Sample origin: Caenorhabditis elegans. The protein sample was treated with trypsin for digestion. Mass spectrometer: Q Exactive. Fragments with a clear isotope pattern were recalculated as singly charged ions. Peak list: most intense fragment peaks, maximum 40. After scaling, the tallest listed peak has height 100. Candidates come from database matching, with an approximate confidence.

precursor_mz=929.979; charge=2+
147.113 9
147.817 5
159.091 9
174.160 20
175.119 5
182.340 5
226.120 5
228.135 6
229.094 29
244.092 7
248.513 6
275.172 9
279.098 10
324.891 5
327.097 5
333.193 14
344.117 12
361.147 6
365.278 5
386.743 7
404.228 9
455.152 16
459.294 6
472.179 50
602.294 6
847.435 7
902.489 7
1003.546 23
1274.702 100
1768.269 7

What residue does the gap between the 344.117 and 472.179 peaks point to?
The gap is 128.062, which matches glutamine (Q), residue mass 128.059.

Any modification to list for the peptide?
None to report.

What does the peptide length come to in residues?
17 residues.

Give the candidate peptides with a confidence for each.
NNDQISALTNTLDALQK
Probability correct: 99%

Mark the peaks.
| m/z | ion |
|---|---|
| 1274.70 | y12 |
| 472.18 | b4 |
| 229.09 | b2 |
| 1003.55 | y9 |
| 455.15 | b4-NH3 |
| 344.12 | b3 |
| 147.11 | y1 |
| 275.17 | y2 |
| 244.09 | DQ internal |
| 902.49 | y8 |
| 459.29 | y4 |
| 327.10 | b3-NH3 |